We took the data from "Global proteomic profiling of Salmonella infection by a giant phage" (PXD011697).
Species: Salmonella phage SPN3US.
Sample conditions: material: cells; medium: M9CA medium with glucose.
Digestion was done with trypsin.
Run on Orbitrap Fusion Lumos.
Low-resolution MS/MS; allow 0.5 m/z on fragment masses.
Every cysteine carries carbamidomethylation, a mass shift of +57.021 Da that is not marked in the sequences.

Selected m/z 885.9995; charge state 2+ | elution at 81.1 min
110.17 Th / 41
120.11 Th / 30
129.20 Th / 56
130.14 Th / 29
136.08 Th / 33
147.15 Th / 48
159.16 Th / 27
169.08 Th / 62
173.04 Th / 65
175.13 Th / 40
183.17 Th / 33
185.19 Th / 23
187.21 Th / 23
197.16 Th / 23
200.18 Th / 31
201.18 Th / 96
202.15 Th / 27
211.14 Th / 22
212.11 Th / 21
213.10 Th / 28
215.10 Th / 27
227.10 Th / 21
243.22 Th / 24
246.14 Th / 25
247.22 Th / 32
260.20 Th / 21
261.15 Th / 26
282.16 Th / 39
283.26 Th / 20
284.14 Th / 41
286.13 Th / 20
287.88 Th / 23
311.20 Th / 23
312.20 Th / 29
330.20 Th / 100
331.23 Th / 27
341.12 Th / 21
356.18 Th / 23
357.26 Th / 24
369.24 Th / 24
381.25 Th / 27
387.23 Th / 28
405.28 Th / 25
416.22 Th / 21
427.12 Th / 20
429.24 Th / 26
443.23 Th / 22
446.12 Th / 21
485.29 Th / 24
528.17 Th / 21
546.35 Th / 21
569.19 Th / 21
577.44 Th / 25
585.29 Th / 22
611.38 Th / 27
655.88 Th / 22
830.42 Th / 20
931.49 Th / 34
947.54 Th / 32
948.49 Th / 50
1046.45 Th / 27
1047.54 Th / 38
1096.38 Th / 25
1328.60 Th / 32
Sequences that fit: {"SLELPAIVGTGSVTAQ[Deamidated]VK": "uncertain"}
Observed mass: 1769.984 Da
Fragment annotation: 129.20 is y1-H2O | 147.15 is y1 | 173.04 is a2 | 183.17 is b2-H2O | 201.18 is b2 | 246.14 is y2 | 312.20 is b3-H2O | 330.20 is b3 | 357.26 is y3-H2O | 429.24 is y4-NH3 | 443.23 is b4 | 611.38 is b6 | 931.49 is y10-NH3 | 948.49 is y10 | 1047.54 is y11 | 1328.60 is y14